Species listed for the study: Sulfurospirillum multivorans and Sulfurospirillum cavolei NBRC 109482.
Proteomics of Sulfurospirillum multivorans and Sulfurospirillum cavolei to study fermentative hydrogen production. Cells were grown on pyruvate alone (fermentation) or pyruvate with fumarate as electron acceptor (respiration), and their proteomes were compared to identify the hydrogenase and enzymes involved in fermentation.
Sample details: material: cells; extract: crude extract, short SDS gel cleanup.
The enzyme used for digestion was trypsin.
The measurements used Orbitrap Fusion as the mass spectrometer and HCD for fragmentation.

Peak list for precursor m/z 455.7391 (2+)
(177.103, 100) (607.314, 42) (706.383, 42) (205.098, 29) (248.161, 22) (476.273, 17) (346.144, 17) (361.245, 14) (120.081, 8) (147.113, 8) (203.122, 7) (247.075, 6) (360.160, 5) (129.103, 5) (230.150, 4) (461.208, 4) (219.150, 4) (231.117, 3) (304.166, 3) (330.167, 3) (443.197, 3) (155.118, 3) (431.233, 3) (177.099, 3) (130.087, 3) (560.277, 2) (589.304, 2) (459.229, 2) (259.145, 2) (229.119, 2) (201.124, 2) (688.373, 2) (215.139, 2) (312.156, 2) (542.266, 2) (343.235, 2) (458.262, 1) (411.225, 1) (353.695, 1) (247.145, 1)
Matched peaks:
y1: 147.113
y2: 248.161
y3: 361.245
y4: 476.273
y5: 607.314
y6: 706.383
y6 2+: 353.695
b2: 205.098
b3: 304.166
y1-H2O: 129.103
y1-NH3: 130.087
y2-H2O: 230.150
y3-H2O: 343.235
y4-H2O: 458.262
y5-H2O: 589.304
y6-H2O: 688.373
a2: 177.103
internal-DL-CO: 201.124
internal-VM-CO: 203.122
internal-LT: 215.139
internal-FV-CO: 219.150
internal-DL: 229.119
internal-VM: 231.117
internal-MD: 247.075
internal-FV: 247.145
internal-DLT-H2O: 312.156
internal-DLT: 330.167
internal-VMD: 346.144
internal-MDL: 360.160
internal-VMDL: 459.229
internal-MDLT: 461.208
F immonium: 120.081
Leading candidate: GFVMDLTK (0.99)
Modified residues: none
Calculated monoisotopic mass: 909.4630 Da
Precursor error: +0.7 ppm
Bonds covered: 6 of 7
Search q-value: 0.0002
Observed mass: 909.464 Da
Stretches of unproven order: G1-F2